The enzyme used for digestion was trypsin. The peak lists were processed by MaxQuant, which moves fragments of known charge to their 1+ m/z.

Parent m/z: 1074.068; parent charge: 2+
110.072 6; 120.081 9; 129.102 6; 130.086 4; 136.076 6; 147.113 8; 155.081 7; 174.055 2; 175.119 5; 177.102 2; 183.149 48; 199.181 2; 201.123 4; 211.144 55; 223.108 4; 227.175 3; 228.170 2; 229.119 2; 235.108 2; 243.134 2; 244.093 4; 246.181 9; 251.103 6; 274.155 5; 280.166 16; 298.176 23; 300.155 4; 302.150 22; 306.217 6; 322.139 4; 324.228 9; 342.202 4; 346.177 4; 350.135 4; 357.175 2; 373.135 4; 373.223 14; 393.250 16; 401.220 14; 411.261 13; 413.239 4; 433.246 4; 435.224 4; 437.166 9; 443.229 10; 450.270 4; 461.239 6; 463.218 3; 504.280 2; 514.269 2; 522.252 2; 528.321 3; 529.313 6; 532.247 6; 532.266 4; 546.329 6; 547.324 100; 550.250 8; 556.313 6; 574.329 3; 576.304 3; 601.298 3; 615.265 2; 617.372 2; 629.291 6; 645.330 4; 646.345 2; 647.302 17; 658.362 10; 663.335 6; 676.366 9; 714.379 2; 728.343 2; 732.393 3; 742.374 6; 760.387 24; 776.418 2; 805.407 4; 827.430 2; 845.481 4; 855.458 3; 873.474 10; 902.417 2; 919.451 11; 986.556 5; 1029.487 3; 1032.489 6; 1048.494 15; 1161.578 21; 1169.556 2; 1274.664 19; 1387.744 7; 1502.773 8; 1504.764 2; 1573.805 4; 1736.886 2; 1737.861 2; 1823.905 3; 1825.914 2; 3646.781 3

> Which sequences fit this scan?
LPISYADIIIENEEPGFVK (0.99)

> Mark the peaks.
- 547.324: y5
- 211.144: b2
- 183.149: a2
- 760.387: b7
- 298.176: internal PIS
- 302.150: internal PGF
- 1161.578: y10
- 1274.664: y11
- 647.302: internal PISYAD
- 280.166: internal PIS-H2O
- 393.250: y3
- 1048.494: y9
- 401.220: internal PGFV
- 411.261: b4
- 919.451: y8
- 873.474: b8
- 324.228: b3
- 246.181: y2
- 676.366: y6
- 120.081: imm F
- 437.166: internal SYAD
- 147.113: y1
- 1502.773: y13
- 155.081: internal PG
- 1387.744: y12
- 461.239: internal PISY
- 129.102: y1-H2O
- 306.217: b3-H2O
- 251.103: internal SY
- 742.374: b7-H2O
- 136.076: imm Y
- 546.329: a5
- 556.313: b5-H2O
- 986.556: b9
- 373.135: internal ENE
- 300.155: internal ADI
- 805.407: y7
- 350.135: internal YAD
- 322.139: internal SYA
- 342.202: internal DII
- 845.481: a8
- 244.093: internal EN
- 433.246: y4-NH3
- 223.108: internal SY-CO
- 450.270: y4
- 130.086: y1-NH3
- 1573.805: y14
- 201.123: internal IS
- 413.239: internal ADII
- 435.224: internal ISYA
- 463.218: internal YADI
- 855.458: b8-H2O
- 1823.905: y16
- 732.393: a7
- 574.329: b5
- 227.175: internal II
- 229.119: internal DI
- 357.175: internal IEN
- 199.181: internal II-CO
- 902.417: y8-NH3
- 228.170: y2-H2O
- 243.134: internal IE
- 1737.861: b16-NH3
- 235.108: internal YA
- 1736.886: y15

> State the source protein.
Cyclic GMP-AMP synthase-like receptor (LOC118261912, A0A2H1W736, Spodoptera frugiperda), residues 85 to 103.

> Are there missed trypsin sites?
No, none.